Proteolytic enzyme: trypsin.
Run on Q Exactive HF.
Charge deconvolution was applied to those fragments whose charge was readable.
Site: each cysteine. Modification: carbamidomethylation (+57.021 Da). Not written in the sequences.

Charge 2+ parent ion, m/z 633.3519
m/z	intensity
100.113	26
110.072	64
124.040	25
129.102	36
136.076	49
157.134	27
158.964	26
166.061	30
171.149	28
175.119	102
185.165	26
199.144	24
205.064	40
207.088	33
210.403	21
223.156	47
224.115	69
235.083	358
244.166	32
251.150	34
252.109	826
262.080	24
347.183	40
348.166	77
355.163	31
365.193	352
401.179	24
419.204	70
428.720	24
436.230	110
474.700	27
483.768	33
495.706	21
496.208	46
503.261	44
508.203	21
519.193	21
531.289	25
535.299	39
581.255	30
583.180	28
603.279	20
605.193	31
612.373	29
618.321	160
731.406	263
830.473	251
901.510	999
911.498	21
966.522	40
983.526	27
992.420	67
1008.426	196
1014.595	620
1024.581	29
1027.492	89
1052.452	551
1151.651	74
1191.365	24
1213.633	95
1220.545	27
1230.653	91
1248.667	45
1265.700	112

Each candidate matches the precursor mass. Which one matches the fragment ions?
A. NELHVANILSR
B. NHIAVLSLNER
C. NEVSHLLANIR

(B)
Ion types: b and y; matched: 2 for A, 12 for B and 2 for C.

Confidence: almost certain, 99%
Fragment annotation:
mz,ion
175.119,y1+
531.289,y4+
618.321,y5+
731.406,y6+
830.473,y7+
901.510,y8+
1014.595,y9+
1151.651,y10+
252.109,b2+
365.193,b3+
436.230,b4+
535.299,b5+
401.179,y3-NH3+
235.083,b2-NH3+
347.183,b3-H2O+
348.166,b3-NH3+
419.204,b4-NH3+
224.115,a2+
1265.700,precursor+
223.156,int. HI-CO
251.150,int. HI
110.072,imm. H